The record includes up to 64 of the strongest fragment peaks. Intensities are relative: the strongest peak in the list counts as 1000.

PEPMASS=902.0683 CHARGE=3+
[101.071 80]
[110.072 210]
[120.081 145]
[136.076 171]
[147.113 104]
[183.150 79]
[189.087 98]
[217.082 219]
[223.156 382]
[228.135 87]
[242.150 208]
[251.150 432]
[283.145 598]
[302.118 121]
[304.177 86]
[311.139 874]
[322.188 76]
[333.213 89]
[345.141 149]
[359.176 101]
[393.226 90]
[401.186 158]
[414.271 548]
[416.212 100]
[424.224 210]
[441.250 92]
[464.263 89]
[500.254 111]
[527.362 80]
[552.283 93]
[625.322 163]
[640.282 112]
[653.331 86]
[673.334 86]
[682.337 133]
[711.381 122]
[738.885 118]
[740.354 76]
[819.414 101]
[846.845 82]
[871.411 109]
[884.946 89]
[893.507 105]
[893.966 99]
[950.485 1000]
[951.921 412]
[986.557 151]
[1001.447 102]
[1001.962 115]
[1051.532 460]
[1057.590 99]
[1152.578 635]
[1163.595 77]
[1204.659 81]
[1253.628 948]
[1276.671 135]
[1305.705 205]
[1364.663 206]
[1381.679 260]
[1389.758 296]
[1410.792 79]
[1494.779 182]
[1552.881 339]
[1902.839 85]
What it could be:
#1 SEAGVQMVPISWC(cam)EMQC(cam)PQTHTK (highly likely, 90%)
Molecular formula: C113H178N32O37S4; Calculated mass: 2703.1913 Da; Error: -3.1 ppm
Peak assignments: 101.071 is imm. Q | 110.072 is imm. H | 147.113 is y1 | 189.087 is a2 | 217.082 is b2 | 345.141 is b4 | 711.381 is y6 | 846.845 is y13²⁺ | 871.411 is y7 | 951.921 is y15²⁺ | 1001.447 is y16²⁺ | 1902.839 is y15
Likely co-fragmented peptide: YFLQTTTPLDYESVK [z=2] - 311.139 is b2 | 333.213 is y3 | 424.224 is b3 | 552.283 is b4 | 625.322 is y5 | 653.331 is b5 | 950.485 is y8 | 1051.532 is y9 | 1152.578 is y10 | 1253.628 is y11 | 1381.679 is y12 | 1494.779 is y13

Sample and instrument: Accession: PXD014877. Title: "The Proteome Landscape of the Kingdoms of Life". Experimental condition: organism: Gallus gallus; fraction: high-pH fraction 7. Enzyme used for proteolysis: trypsin. Fragmentation was carried out by HCD, with Q Exactive as the instrument.